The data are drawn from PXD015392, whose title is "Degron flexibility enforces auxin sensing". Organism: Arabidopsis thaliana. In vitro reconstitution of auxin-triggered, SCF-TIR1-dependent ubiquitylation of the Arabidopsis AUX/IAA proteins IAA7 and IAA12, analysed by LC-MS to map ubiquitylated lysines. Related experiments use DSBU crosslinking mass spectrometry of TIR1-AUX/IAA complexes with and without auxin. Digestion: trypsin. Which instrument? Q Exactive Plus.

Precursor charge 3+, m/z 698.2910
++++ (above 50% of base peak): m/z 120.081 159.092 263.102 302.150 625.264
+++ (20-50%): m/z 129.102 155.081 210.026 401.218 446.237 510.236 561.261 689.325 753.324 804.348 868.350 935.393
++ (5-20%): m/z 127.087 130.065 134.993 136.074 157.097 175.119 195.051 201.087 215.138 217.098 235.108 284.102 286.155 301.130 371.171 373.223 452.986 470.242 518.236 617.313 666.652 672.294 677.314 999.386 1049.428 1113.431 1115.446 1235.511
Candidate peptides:
- FDMPGFVWNMDQDSTM[Oxidation]R - very high
Modifications: oxidation on M16
Monoisotopic mass: 2091.8489 Da
Share of listed intensity explained: 67%
Bonds covered: 8 of 16
Order taken from the database: F1-D2, M3-W8, S14-M16
Fragment matches:
ion	m/z
Imm-W	159.092
Imm-F	120.081
b(2)	263.102
int. PGF	302.150
y(5)	625.264
y(6)-CH4SO	689.325
y(4)-CH4SO	446.237
y(7)-CH4SO	804.348
y(6)	753.324
int. PGFV	401.218
y(7)	868.350
y(4)	510.236
y(8)-CH4SO	935.393
y(5)-CH4SO	561.261
a(2)	235.108
y(9)	1113.431
y(9)-CH4SO	1049.428
y(8)	999.386
y(1)	175.119
y(10)-CH4SO	1235.511